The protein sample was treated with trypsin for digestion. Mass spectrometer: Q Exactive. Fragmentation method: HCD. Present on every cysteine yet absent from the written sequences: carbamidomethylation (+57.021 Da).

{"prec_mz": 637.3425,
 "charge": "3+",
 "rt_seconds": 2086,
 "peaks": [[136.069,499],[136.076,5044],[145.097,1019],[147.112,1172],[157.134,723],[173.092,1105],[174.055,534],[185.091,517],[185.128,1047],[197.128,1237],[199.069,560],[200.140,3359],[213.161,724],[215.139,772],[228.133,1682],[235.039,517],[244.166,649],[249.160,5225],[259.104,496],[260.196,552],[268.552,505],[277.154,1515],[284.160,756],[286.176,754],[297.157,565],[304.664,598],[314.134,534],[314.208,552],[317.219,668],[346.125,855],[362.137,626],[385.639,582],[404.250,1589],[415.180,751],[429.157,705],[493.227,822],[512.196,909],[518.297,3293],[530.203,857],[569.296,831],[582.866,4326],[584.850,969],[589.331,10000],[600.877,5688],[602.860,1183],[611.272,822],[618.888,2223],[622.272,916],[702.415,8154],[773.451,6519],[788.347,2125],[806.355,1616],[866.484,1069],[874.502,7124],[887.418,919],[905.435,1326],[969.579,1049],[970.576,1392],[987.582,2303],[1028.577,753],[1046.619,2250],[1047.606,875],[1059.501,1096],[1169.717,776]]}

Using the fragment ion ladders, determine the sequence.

At charge 3+, a precursor m/z of 637.3425 gives a neutral mass of 1909.006 Da.

y ions read from the C-terminal end; the starting point is water plus a proton (19.018):
y1 147.112: +128.094 = K
y2 260.196: +113.084 = L/I
y3 317.219: +57.023 = G
y4 404.250: +87.031 = S
y5 518.297: +114.047 = N
y6 589.331: +71.034 = A
y7 702.415: +113.084 = L/I
y8 773.451: +71.036 = A
y9 874.502: +101.051 = T
y10 987.582: +113.080 = L/I
Mass difference, last y ion to MH+: 922.43 = a stretch that the mass alone does not identify

b-ion series, N-terminus onward, starting at 1.007 (a proton):
b2 277.154: +276.147 = a gap consistent with L/I + Y
b4 493.227: +216.073 = a gap consistent with D + T, or E + S
b5 622.272: +129.045 = E

Joining the ladders at b 622.272 and y 987.582: 301.17 = a stretch that the mass alone does not identify

That gives [276.147 Da][216.073 Da]E[301.17 Da]LTALANSGLK; these steps do not settle the rest. L is written for L/I.

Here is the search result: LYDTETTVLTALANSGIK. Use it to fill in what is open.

LY weighs 276.147, for the gap of 276.147.
DT weighs 216.075, for the gap of 216.073.
TTV weighs 301.164, for the gap of 301.17.
Peptide mass: 1909.004 Da (calculated).

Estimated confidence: 99%
Fragment assignments: 136.076 Imm-Y, 145.097 internal-TA-28, 147.112 y1, 157.134 internal-AL-28, 173.092 internal-TA, 185.128 internal-AL, 197.128 internal-LT-18, 213.161 internal-VL, 215.139 internal-LT, 249.160 a2, 259.104 internal-NSG, 260.196 y2, 277.154 b2, 286.176 internal-LTA, 314.208 internal-TVL, 317.219 y3, 346.125 internal-DTE, 404.250 y4, 493.227 b4, 518.297 y5, 589.331 y6, 622.272 b5, 702.415 y7, 773.451 y8, 806.355 b7-18, 874.502 y9, 969.579 y10-18, 987.582 y10